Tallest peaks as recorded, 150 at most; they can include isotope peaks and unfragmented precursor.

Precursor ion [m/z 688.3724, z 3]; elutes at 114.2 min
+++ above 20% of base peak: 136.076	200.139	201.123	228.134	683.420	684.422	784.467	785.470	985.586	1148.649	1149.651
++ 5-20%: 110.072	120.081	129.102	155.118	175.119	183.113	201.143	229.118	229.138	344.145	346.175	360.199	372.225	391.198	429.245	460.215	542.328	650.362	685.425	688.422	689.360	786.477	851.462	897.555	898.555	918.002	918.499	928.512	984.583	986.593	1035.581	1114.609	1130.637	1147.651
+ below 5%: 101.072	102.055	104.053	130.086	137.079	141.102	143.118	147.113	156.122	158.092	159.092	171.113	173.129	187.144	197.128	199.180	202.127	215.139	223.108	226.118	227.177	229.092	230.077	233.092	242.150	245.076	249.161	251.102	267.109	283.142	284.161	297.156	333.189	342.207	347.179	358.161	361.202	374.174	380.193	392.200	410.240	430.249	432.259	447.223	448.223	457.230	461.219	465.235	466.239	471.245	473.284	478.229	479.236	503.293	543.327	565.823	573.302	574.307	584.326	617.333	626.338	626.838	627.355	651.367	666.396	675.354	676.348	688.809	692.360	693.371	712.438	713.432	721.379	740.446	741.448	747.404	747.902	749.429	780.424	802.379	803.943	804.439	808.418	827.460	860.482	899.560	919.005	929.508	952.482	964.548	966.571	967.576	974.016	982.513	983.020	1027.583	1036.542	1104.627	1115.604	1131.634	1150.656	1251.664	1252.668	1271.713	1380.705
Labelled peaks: y2-H2O (200.14), a2 (201.12), y2-H2O isotope (201.14), y5 (429.25), b2 (229.12), b3 (344.15), y1-H2O (129.10), immonium H (110.07), y12 (1114.61), y18++ isotope (918.50), y10 (928.51), y6 (542.33), y18++ (918.00), y4 (372.23), y13++ (626.34), y8 (712.44), immonium E (102.06), y16++ isotope (804.44), y16++ (803.94), y15++ (747.40), y1 (147.11), y13 (1251.66), y19++ (982.51), y19++ isotope (983.02), y13++ isotope (626.84), y11 (1027.58), y9 (827.46), y12 isotope (1115.60), y10 isotope (929.51), y14 (1380.71), y13 isotope (1252.67), y6 isotope (543.33), y17++ (860.48), b4 (457.23), y1-NH3 (130.09), b12++ (676.35), y18++ 2nd isotope (919.01), y15++ isotope (747.90), y13-H2O++ (617.33), y19-NH3++ (974.02), b9 (1036.54), a2 isotope (202.13), y5 isotope (430.25)
Interpretation: VEDIILEHSVTDGLLGPGAK
Estimated confidence: confident, 99%
Calculated mass: 2062.0946 Da | Precursor mass error: +0.4 ppm | Matched intensity: 29% | Bond coverage: 16 of 19 | Source protein: Tetraspanin-15 (Tspan15, F7BWT7) | Organism: Mus musculus | Neutral mass: 2062.095 Da | Order not shown by the fragments: G13-L14, P17-A19
Another precursor seems to contribute: NIYSLTPLLGQR, charge 2, m/z 687.89; its peaks: y1 (175.12), b2 (228.13), y3 (360.20), b3 (391.20), y4 (473.28), b4 (478.23), y6 (683.42), b6 (692.36), y7 (784.47), y8 (897.56), y9 (984.58), y10 (1147.65)

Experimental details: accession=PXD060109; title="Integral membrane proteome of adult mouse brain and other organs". The origin of the sample is Mus musculus. The sample: genotype: wild type; material: bladder; extract: integral membrane fraction (carbonate-extracted); time: adult. enzyme=trypsin.